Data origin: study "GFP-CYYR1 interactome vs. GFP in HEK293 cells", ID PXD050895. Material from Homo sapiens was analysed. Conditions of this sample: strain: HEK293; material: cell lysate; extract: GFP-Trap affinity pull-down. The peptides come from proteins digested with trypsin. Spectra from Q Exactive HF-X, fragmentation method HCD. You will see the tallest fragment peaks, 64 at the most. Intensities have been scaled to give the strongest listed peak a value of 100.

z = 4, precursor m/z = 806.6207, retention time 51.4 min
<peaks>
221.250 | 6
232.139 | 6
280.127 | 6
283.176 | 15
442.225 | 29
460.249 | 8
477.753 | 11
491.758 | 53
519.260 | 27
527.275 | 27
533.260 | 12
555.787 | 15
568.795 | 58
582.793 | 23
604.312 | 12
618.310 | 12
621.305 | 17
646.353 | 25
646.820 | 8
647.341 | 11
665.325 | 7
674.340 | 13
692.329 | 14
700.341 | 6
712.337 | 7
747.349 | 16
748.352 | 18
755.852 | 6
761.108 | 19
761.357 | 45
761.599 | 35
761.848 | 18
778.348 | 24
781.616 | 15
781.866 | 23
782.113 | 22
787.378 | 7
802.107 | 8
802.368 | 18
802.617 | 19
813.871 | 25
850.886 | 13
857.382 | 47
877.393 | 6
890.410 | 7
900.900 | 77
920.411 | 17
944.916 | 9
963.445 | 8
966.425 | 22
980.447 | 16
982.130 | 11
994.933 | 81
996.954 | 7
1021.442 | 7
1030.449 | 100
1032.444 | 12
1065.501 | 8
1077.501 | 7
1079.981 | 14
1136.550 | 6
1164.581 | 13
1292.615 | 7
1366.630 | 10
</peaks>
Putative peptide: LHAVDEELASSPVCMDSFQPMDDSLIAFR [60%]; alternatively anything else [40%]
What each peak is:
533.26 → b10²⁺
582.79 → y10²⁺
646.82 → y11²⁺
665.33 → b6
778.35 → y28⁴⁺
802.11 → p-H2O⁴⁺
802.37 → p-NH3⁴⁺
802.62 → p-NH3⁴⁺ M+1
966.43 → b18²⁺
1021.44 → b19-H2O²⁺
1030.45 → b19²⁺
1065.50 → b10
1079.98 → y19²⁺
1164.58 → y10
1292.62 → y11